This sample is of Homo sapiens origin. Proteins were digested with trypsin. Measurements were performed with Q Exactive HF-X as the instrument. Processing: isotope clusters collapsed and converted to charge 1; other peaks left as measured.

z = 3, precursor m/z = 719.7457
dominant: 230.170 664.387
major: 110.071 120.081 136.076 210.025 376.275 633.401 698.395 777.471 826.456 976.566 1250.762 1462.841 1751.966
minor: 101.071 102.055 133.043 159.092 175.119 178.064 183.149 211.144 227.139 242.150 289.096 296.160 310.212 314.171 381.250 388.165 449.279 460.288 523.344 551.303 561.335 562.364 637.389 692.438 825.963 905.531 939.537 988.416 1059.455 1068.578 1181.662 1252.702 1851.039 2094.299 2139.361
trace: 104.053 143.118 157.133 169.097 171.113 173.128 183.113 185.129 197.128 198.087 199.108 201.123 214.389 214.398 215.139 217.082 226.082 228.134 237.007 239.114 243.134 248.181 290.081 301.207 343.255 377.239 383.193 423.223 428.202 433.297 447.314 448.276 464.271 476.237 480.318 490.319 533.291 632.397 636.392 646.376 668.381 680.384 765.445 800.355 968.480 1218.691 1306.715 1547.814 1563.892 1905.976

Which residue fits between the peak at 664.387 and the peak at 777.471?
The gap comes to 113.084. The residue that fits is leucine or isoleucine (L/I), residue mass 113.084.

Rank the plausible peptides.
(tmt)-FSSLLQALEIQHTTALR
Reliability: almost certain, 99%

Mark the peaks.
* 101.07 = Q immonium
* 102.06 = E immonium
* 110.07 = H immonium
* 120.08 = F immonium
* 175.12 = y1
* 230.17 = intact tag
* 296.16 = int(ALE-H2O)
* 314.17 = int(ALE)
* 377.24 = b1
* 460.29 = y4
* 464.27 = b2
* 533.29 = b3-H2O
* 551.30 = b3
* 561.34 = y5
* 636.39 = a4
* 646.38 = b4-H2O
* 664.39 = b4
* 680.38 = y6-H2O
* 698.40 = y6
* 777.47 = b5
* 826.46 = y7
* 905.53 = b6
* 939.54 = y8
* 976.57 = b7
* 1068.58 = y9
* 1181.66 = y10
* 1218.69 = b9
* 1252.70 = y11

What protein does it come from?
E3 ubiquitin-protein ligase TRIM65 (TRIM65, Q6PJ69), residues 184 to 200.

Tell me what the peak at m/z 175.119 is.
m/z 175.119 = y1; the last residue (R), charge 1+.

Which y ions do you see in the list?
y1, y4, y5, y6, y7, y8, y9, y10 and y11.